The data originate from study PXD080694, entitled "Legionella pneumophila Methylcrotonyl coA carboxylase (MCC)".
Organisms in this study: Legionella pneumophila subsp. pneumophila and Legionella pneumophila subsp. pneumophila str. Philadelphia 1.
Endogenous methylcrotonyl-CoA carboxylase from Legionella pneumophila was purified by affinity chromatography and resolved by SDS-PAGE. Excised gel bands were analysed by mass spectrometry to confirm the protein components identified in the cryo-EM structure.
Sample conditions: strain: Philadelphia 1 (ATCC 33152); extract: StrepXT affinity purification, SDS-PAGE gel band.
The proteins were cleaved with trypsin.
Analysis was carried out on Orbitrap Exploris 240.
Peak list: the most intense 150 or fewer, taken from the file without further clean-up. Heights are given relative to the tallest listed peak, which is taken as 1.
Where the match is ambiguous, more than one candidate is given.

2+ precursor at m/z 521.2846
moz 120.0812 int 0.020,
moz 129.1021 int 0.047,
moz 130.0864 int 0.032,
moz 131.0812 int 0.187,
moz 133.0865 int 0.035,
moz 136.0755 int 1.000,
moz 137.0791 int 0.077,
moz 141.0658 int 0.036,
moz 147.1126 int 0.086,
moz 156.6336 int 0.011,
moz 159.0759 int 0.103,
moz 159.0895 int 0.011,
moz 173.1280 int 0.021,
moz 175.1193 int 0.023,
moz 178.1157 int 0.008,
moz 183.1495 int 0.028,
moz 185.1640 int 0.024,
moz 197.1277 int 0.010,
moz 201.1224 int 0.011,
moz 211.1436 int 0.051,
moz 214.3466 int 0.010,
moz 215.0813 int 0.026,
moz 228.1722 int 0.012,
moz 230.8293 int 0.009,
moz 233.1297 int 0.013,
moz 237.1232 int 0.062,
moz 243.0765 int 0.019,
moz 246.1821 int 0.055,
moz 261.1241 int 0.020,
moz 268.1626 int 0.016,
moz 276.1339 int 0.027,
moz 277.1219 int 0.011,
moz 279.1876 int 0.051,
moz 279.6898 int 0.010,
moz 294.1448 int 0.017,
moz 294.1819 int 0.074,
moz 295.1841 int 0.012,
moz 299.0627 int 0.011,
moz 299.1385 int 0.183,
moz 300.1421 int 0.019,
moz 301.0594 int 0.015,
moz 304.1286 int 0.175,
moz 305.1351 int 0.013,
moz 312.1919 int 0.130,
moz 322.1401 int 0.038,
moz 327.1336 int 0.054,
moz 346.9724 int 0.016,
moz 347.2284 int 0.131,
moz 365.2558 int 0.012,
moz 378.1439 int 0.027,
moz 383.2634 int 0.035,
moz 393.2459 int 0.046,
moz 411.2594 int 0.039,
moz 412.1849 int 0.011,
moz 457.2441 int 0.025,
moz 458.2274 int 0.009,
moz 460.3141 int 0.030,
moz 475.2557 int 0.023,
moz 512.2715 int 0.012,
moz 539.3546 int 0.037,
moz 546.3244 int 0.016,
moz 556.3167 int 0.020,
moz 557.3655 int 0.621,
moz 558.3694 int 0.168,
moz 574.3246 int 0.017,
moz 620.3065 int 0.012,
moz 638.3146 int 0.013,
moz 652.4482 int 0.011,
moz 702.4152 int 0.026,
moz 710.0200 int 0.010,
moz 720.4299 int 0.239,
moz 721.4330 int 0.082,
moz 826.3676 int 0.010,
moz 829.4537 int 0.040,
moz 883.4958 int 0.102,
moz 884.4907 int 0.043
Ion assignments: [(129.1021, "y(1)-H2O+"), (130.0864, "y(1)-NH3+"), (131.0812, "a(2)+"), (136.0755, "imm(Y)"), (137.0791, "imm(Y) isotope"), (141.0658, "b(2)-H2O+"), (147.1126, "y(1)+"), (159.0759, "b(2)+"), (173.1280, "int TV-CO"), (183.1495, "int PL-CO"), (201.1224, "int TV"), (211.1436, "int PL"), (228.1722, "y(2)-H2O+"), (233.1297, "int YP-CO"), (246.1821, "y(2)+"), (261.1241, "int YP"), (279.1876, "y(5)++"), (279.6898, "y(5)++ isotope"), (294.1448, "a(3)+"), (294.1819, "int PLT-H2O"), (295.1841, "int PLT-H2O isotope"), (299.1385, "int YY-CO"), (300.1421, "int YY-CO isotope"), (304.1286, "b(3)-H2O+"), (305.1351, "b(3)-H2O+ isotope"), (312.1919, "int PLT"), (322.1401, "b(3)+"), (327.1336, "int YY"), (347.2284, "y(3)+"), (411.2594, "int PLTV"), (460.3141, "y(4)+"), (475.2557, "int YPLT"), (512.2715, "prec-H2O++"), (539.3546, "y(5)-H2O+"), (557.3655, "y(5)+"), (558.3694, "y(5)+ isotope"), (702.4152, "y(6)-H2O+"), (720.4299, "y(6)+"), (721.4330, "y(6)+ isotope"), (883.4958, "y(7)+")]
Peptide candidates:
#1 GTYYPLTVK (99%)
Modified residues: none
Mass error: +0.4 ppm
Explained intensity: 85%
Backbone bonds with an ion: 7 of 8
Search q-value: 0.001
Taxon: Legionella pneumophila
Observed mass: 1040.555 Da
Stretches of unproven order: G1-T2